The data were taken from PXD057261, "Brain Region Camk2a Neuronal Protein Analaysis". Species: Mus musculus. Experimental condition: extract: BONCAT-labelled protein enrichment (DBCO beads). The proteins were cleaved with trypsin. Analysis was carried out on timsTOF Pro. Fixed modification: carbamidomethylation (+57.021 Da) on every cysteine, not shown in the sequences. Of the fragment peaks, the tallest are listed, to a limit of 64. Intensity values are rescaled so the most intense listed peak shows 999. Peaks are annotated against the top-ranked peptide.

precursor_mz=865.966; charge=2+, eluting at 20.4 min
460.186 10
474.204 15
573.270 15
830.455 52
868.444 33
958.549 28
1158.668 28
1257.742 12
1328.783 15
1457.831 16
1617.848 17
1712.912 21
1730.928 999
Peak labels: b4+ (474.204) | b5+ (573.270) | y7+ (830.455) | y8+ (958.549) | y10+ (1158.668) | y11+ (1257.742) | y12+ (1328.783) | y13+ (1457.831) | y14+ (1617.848) | parent+ (1730.928)
Top hit: ICEAVSLKPTAWSLR
P(correct): 99%
Modified residues: only the fixed ones
From protein: Protein kinase C epsilon type (Prkce, P16054)
Residues: 12-26
Neutral mass: 1729.917 Da